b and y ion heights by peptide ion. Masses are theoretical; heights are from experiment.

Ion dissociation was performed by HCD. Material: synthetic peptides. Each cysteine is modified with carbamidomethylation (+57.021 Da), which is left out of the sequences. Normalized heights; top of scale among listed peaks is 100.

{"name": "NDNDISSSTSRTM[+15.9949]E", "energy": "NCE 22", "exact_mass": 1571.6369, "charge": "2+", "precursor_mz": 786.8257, "ions": [[1001.420,100,"y9"],[459.147,45,"b4"],[572.231,35,"b5"],[914.388,32,"y8"],[827.356,20,"y7"],[740.324,18,"y6"],[1114.505,17,"y10"],[639.277,16,"y5"],[713.299,15,"b13 2+"],[230.077,15,"b2"],[396.144,14,"y3"],[659.263,11,"b6"],[672.291,9,"y12 2+"],[1177.508,9,"b11"],[295.096,9,"y2"],[1229.531,9,"y11"],[552.245,8,"y4"],[746.295,6,"b7"],[344.120,5,"b3"],[1278.556,5,"b12"],[729.804,4,"y13 2+"],[1343.574,3,"y12"],[833.327,3,"b8"],[934.375,2,"b9"],[639.781,2,"b12 2+"],[1021.407,2,"b10"],[589.258,1,"b11 2+"],[557.756,1,"y10 2+"]]}

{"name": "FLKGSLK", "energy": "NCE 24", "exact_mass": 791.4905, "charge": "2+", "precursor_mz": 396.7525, "ions": [[532.345,100,"y5"],[404.250,33,"y4"],[645.429,29,"y6"],[147.113,19,"y1"],[261.160,16,"b2"],[323.218,12,"y6 2+"],[646.392,8,"b6"],[266.676,7,"y5 2+"],[533.308,4,"b5"],[260.197,2,"y2"],[347.229,2,"y3"],[389.255,1,"b3"],[446.276,1,"b4"],[267.158,1,"b5 2+"]]}

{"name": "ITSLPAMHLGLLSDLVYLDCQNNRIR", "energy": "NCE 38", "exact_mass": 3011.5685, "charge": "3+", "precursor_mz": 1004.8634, "ions": [[480.743,100,"y7 2+"],[960.479,98,"y7"],[175.119,90,"y1"],[782.407,81,"y12 2+"],[1025.031,76,"y17 2+"],[1081.573,73,"y18 2+"],[215.139,50,"b2"],[1299.668,43,"y22 2+"],[939.978,28,"y15 2+"],[1150.102,27,"y19 2+"],[288.203,25,"y2"],[883.436,19,"y14 2+"],[302.171,18,"b3"],[444.304,16,"y3"],[676.330,15,"y10 2+"],[839.920,12,"y13 2+"]]}

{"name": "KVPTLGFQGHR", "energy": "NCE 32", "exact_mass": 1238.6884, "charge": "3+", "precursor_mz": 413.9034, "ions": [[701.348,100,"y6"],[814.432,72,"y7"],[369.199,71,"y3"],[915.480,52,"y8"],[497.258,50,"y4"],[175.119,37,"y1"],[506.770,34,"y9 2+"],[644.326,25,"y5"],[228.171,15,"b2"],[407.720,12,"y7 2+"],[426.271,11,"b4"],[596.377,10,"b6"],[351.178,9,"y6 2+"],[458.243,8,"y8 2+"],[322.667,5,"y5 2+"],[533.296,5,"b10 2+"],[156.593,2,"y2 2+"],[249.133,2,"y4 2+"],[185.103,2,"y3 2+"],[556.304,1,"y10 2+"],[1012.532,1,"y9"],[298.692,1,"b6 2+"]]}

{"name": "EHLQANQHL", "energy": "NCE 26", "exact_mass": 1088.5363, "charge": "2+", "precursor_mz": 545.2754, "ions": [[823.442,100,"y7"],[267.109,100,"b2"],[710.358,59,"y6"],[380.193,54,"b3"],[582.299,52,"y5"],[479.728,47,"b8 2+"],[480.754,44,"y8 2+"],[693.331,39,"b6"],[269.161,30,"y2"],[821.390,26,"b7"],[511.262,21,"y4"],[508.251,14,"b4"],[579.289,9,"b5"],[397.219,7,"y3"],[412.225,2,"y7 2+"],[355.683,1,"y6 2+"],[411.199,1,"b7 2+"],[958.449,1,"b8"],[132.102,1,"y1"],[347.169,1,"b6 2+"]]}

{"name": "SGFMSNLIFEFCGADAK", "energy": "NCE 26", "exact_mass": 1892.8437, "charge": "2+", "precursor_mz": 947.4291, "ions": [[1044.446,100,"y9"],[1157.530,68,"y10"],[292.129,31,"b3"],[897.377,30,"y8"],[737.329,28,"b7"],[768.334,25,"y7"],[1270.614,18,"y11"],[621.266,17,"y6"],[1471.689,16,"y13"],[1384.657,14,"y12"],[850.413,13,"b8"],[461.235,12,"y5"],[333.177,9,"y3"],[218.150,6,"y2"],[510.202,6,"b5"],[624.245,5,"b6"],[423.170,5,"b4"],[147.113,3,"y1"],[997.481,3,"b9"],[404.214,3,"y4"],[1126.524,3,"b10"],[1602.729,2,"y14"],[801.868,1,"y14 2+"],[875.402,1,"y15 2+"],[1273.592,1,"b11"],[145.061,1,"b2"]]}

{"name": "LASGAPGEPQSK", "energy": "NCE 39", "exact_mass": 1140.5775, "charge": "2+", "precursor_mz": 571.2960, "ions": [[742.373,100,"y7"],[459.256,97,"y4"],[371.690,44,"y7 2+"],[185.128,28,"b2"],[645.320,14,"y6"],[957.464,14,"y10"],[234.145,11,"y2"],[329.182,8,"b4"],[870.432,7,"y9"],[813.410,5,"y8"],[400.219,4,"b5"],[1028.501,4,"y11"],[362.203,3,"y3"],[272.160,3,"b3"],[147.113,3,"y1"],[588.299,3,"y5"],[407.209,1,"y8 2+"]]}

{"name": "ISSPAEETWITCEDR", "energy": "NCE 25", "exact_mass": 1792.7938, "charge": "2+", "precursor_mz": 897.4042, "ions": [[753.830,100,"y12 2+"],[797.346,51,"y13 2+"],[680.267,28,"y5"],[793.351,21,"y6"],[1080.478,20,"y8"],[979.430,20,"y7"],[1209.521,16,"y9"],[1338.563,12,"y10"],[1506.653,9,"y12"],[579.219,8,"y4"],[840.862,6,"y14 2+"],[1001.457,5,"b9"],[714.330,5,"b7"],[1409.600,5,"y11"],[1114.542,4,"b10"],[585.288,4,"b6"],[1593.685,3,"y13"],[419.188,2,"y3"],[456.245,2,"b5"],[290.146,2,"y2"],[201.123,2,"b2"],[175.119,2,"y1"],[815.378,2,"b8"],[1215.589,1,"b11"],[288.155,1,"b3"],[1680.717,1,"y14"],[669.785,1,"y10 2+"],[1619.689,1,"b14"]]}

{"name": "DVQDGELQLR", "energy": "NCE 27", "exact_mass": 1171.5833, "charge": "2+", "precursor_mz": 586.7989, "ions": [[830.437,100,"y7"],[715.410,59,"y6"],[958.495,59,"y8"],[479.751,41,"y8 2+"],[529.346,37,"y4"],[215.103,37,"b2"],[416.262,25,"y3"],[288.203,20,"y2"],[343.161,16,"b3"],[175.119,11,"y1"],[658.388,10,"y5"],[458.188,6,"b4"],[644.252,4,"b6"],[515.210,2,"b5"],[757.336,2,"b7"],[358.208,1,"y6 2+"],[885.395,1,"b8"],[998.479,1,"b9"],[415.722,1,"y7 2+"]]}

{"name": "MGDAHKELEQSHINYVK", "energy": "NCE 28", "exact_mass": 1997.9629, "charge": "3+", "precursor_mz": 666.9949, "ions": [[877.402,100,"b15 2+"],[926.936,84,"b16 2+"],[147.113,71,"y1"],[795.870,68,"b14 2+"],[934.469,57,"y16 2+"],[744.396,51,"y12 2+"],[812.926,45,"y13 2+"],[682.307,38,"b12 2+"],[860.462,34,"y7"],[636.372,31,"y5"],[512.192,30,"b5"],[773.430,29,"y6"],[738.849,27,"b13 2+"],[304.096,27,"b3"],[523.287,24,"y4"],[680.349,22,"y11 2+"],[387.219,20,"y6 2+"],[430.735,18,"y7 2+"],[570.261,18,"b10 2+"],[506.232,17,"b9 2+"],[848.444,17,"y14 2+"],[988.521,17,"y8"],[246.181,16,"y2"],[1011.456,16,"b9"],[905.958,15,"y15 2+"],[613.777,15,"b11 2+"],[882.414,14,"b8"],[769.330,13,"b7"],[494.764,13,"y8 2+"],[640.287,13,"b6"],[615.828,12,"y10 2+"],[375.133,10,"b4"],[441.711,9,"b8 2+"],[189.069,9,"b2"],[409.245,8,"y3"],[559.285,8,"y9 2+"],[1226.547,7,"b11"],[1139.515,4,"b10"],[1117.564,3,"y9"]]}

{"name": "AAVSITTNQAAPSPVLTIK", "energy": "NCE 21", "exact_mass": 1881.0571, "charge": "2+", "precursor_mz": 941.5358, "ions": [[854.535,100,"y8"],[925.572,49,"y9"],[996.609,38,"y10"],[1028.537,28,"b11"],[1440.806,25,"y14"],[957.500,20,"b10"],[886.463,17,"b9"],[1238.710,15,"y12"],[1339.758,15,"y13"],[474.329,14,"y4"],[1124.667,14,"y11"],[361.245,13,"y3"],[670.450,10,"y6"],[543.314,7,"b6"],[820.965,7,"y16 2+"],[442.266,6,"b5"],[329.182,6,"b4"],[260.197,6,"y2"],[1408.743,5,"b15"],[147.113,4,"y1"],[1212.622,4,"b13"],[777.448,4,"y15 2+"],[758.404,4,"b8"],[720.906,4,"y14 2+"],[1521.827,4,"b16"],[644.361,3,"b7"],[242.150,3,"b3"],[1553.890,2,"y15"],[1622.875,2,"b17"],[1640.922,2,"y16"]]}

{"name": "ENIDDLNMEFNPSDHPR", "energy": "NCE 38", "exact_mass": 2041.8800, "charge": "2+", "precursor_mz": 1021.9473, "ions": [[409.231,100,"y3"],[708.342,47,"y6"],[272.172,44,"y2"],[244.093,42,"b2"],[969.454,31,"y8"],[822.385,28,"y7"],[1098.496,25,"y9"],[175.119,23,"y1"],[1229.537,22,"y10"],[1343.580,18,"y11"],[357.177,6,"b3"],[587.231,5,"b5"],[1456.664,5,"y12"]]}

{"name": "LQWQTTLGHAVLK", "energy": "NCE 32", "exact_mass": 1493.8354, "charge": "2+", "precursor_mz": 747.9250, "ions": [[242.150,100,"b2"],[939.562,80,"y9"],[1253.700,74,"y11"],[147.113,52,"y1"],[624.383,37,"y6"],[1067.621,32,"y10"],[260.197,30,"y2"],[838.515,30,"y8"],[627.354,23,"y11 2+"],[737.467,21,"y7"],[430.302,18,"y4"],[428.229,15,"b3"],[567.361,13,"y5"],[1235.653,12,"b11"],[359.265,9,"y3"],[419.761,5,"y8 2+"]]}